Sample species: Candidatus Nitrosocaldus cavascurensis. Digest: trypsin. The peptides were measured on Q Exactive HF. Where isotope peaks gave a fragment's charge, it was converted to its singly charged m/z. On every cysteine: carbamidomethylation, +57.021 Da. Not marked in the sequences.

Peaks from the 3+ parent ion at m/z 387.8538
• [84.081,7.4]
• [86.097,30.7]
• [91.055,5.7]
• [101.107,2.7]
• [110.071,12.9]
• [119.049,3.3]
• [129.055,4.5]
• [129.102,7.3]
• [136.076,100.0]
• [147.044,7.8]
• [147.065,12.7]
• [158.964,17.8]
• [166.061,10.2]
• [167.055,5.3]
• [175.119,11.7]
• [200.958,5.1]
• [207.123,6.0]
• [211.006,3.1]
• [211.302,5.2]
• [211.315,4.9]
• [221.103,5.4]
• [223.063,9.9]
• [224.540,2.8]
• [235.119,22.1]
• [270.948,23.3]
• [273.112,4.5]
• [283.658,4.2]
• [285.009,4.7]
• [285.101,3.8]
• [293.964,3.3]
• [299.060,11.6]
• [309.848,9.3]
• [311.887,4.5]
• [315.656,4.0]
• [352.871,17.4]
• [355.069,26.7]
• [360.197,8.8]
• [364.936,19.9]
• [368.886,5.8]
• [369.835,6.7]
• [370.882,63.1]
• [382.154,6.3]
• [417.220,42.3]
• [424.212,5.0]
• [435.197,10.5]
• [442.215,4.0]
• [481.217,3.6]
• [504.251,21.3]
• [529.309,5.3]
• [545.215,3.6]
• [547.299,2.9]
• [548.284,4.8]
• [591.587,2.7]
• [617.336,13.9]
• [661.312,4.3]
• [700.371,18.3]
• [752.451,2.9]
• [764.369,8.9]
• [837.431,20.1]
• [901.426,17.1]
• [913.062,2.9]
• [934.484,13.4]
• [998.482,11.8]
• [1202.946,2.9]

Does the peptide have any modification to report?
Yes. Modification list: oxidation on M4.

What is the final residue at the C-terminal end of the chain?
Arginine, symbol R.

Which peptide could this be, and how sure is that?
YPHM[+15.9949]LSGGQR - almost certain

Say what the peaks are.
L/I immonium = 86.097; H immonium = 110.071; Y immonium = 136.076; y1 = 175.119; b4 2+ = 273.112; y3 = 360.197; internal PHM[+15.9949] = 382.154; y4 = 417.220; y8-H2O 2+ = 442.215; b4-CH4SO = 481.217; y5 = 504.251; b4 = 545.215; y6 = 617.336; y7-CH4SO = 700.371; y7 = 764.369; y8-CH4SO = 837.431; y8 = 901.426; y9-CH4SO = 934.484; y9 = 998.482

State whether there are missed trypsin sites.
Count: 0.

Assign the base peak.
m/z 136.076, ion Y immonium, the immonium ion of tyrosine.

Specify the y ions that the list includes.
y1, y3, y4, y5, y6, y7, y8 and y9.